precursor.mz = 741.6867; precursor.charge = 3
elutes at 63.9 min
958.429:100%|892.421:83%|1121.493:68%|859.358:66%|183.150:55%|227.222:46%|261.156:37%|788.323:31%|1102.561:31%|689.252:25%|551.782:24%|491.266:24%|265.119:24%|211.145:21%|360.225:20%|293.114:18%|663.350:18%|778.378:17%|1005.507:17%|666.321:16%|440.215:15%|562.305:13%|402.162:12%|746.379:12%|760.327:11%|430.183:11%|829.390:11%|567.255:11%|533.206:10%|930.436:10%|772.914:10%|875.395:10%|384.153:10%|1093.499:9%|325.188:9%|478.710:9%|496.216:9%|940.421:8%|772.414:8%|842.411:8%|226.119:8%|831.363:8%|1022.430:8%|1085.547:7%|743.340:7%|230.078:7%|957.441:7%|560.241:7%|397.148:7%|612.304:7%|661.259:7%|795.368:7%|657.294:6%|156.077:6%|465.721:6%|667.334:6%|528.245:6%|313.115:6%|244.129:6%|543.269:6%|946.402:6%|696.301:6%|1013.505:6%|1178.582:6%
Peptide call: YESGDHVAVYPINDTAMVNK 0.99
Mods: none
Formula: C97H147N25O33S
Bond coverage: 14 of 19
Taxon: Danio rerio
Measured neutral mass: 2222.038 Da
Residues whose order the peaks leave open: Y1-E2, S3-H6, N19-K20
Assignments: 183.150 is PI-CO internal, 211.145 is PI internal, 230.078 is ND internal, 244.129 is y2-NH3, 261.156 is y2, 265.119 is a2, 293.114 is b2, 325.188 is PIN internal, 360.225 is y3, 397.148 is SGDH internal, 402.162 is NDTA internal, 430.183 is b8^2+, 440.215 is PIND internal, 491.266 is y4, 543.269 is y10-NH3^2+, 551.782 is y10^2+, 562.305 is y5, 612.304 is PINDTA internal, 661.259 is a6, 663.350 is y6, 666.321 is b12^2+, 689.252 is b6, 760.327 is a7, 778.378 is y7, 788.323 is b7, 831.363 is a8, 859.358 is b8, 875.395 is y8-NH3, 892.421 is y8, 930.436 is a9, 940.421 is b9-H2O, 958.429 is b9, 1005.507 is y9, 1093.499 is a10, 1102.561 is y10, 1121.493 is b10

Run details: The sample derives from Danio rerio. Protein digestion was performed with trypsin. These are HCD spectra.